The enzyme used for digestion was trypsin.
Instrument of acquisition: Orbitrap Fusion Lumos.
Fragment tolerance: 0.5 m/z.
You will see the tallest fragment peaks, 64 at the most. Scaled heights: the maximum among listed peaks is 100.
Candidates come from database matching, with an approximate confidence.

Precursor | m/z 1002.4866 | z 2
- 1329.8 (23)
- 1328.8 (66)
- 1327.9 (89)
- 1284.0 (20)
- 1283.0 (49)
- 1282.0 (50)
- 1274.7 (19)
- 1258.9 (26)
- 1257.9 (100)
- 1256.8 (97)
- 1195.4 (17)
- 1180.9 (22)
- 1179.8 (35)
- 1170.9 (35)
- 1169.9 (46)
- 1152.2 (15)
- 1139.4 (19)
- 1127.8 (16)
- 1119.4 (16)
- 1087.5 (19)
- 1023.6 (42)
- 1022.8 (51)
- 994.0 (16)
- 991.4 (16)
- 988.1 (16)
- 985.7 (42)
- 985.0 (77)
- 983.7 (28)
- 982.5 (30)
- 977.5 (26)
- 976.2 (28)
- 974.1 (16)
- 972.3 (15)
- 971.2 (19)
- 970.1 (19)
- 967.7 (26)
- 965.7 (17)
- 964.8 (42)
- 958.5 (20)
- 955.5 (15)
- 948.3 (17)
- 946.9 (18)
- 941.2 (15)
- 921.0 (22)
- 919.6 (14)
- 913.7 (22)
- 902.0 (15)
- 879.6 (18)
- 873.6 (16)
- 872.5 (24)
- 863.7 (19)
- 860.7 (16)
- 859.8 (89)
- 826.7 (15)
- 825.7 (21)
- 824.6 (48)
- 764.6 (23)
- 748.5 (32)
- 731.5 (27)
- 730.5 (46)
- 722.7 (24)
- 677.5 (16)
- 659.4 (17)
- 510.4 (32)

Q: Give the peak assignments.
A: 510.4 y4 | 730.5 y6 +GY | 859.8 y7 +E | 1022.8 y8 +Y | 1169.9 y9 +F | 1256.8 y10 +S | 1327.9 y11 +A | 677.5 b6 | 748.5 b7 +A | 1274.7 b11 | 659.4 b6-H2O | 1127.8 b10-H2O | 994.0 prec-H2O^2 | 731.5 y6 isotope | 860.7 y7 isotope | 1023.6 y8 isotope | 1170.9 y9 isotope | 1328.8 y11 isotope

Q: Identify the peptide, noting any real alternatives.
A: LFTSDIASFYEGYYLSK (confident, 99%)

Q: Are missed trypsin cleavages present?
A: No missed cleavages.

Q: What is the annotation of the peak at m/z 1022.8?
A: m/z 1022.8 is y8: the last 8 residues (YEGYYLSK), charge 1+.

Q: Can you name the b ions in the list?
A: b6, b7 and b11.

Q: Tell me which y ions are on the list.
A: y4, y6, y7, y8, y9, y10 and y11.